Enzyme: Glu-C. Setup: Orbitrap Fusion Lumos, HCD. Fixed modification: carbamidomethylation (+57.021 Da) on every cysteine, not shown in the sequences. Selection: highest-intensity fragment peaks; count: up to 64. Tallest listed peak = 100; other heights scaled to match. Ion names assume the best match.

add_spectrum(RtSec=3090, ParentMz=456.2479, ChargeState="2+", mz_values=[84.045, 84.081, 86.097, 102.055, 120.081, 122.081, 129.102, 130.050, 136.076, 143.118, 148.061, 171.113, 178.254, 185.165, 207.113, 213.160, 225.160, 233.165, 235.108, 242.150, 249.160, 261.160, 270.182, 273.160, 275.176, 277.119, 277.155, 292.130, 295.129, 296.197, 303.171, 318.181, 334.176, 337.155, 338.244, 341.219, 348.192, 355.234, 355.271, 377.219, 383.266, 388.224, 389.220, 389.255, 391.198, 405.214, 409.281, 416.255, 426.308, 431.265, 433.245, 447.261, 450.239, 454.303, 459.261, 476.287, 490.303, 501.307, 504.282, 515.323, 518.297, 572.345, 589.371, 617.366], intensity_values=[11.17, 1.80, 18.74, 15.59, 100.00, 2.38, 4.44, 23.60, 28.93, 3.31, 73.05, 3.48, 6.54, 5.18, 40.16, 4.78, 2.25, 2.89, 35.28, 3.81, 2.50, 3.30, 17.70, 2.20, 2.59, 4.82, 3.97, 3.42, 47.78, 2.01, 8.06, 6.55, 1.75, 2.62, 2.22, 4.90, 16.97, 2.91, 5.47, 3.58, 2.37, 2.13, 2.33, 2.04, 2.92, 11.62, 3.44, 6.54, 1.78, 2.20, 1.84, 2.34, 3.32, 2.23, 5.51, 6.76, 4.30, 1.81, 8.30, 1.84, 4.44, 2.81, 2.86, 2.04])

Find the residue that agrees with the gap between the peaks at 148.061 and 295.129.
gap=147.068; residue=phenylalanine (F); residue mass=147.068

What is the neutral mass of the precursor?
(m/z − 1.00728) × 2 = 910.481 Da.

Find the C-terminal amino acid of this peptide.
Glutamate (E).

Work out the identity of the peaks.
148.061 -> y(1) | 295.129 -> y(2) | 235.108 -> b(2) | 348.192 -> b(3) | 447.261 -> b(4) | 504.282 -> b(5) | 617.366 -> b(6) | 130.050 -> y(1)-H2O | 277.119 -> y(2)-H2O | 207.113 -> a(2) | 476.287 -> a(5) | 589.371 -> a(6) | 143.118 -> int. GL-CO | 171.113 -> int. GL | 185.165 -> int. LV-CO | 213.160 -> int. LV | 233.165 -> int. LF-CO | 249.160 -> int. YL-CO | 261.160 -> int. LF | 270.182 -> int. LVG | 277.155 -> int. YL | 318.181 -> int. GLF | 383.266 -> int. LVGL | 433.245 -> int. YLVG | 84.045 -> immonium E-H2O | 86.097 -> immonium L/I | 102.055 -> immonium E | 120.081 -> immonium F | 136.076 -> immonium Y

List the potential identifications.
- AYLVGLFE: 0.99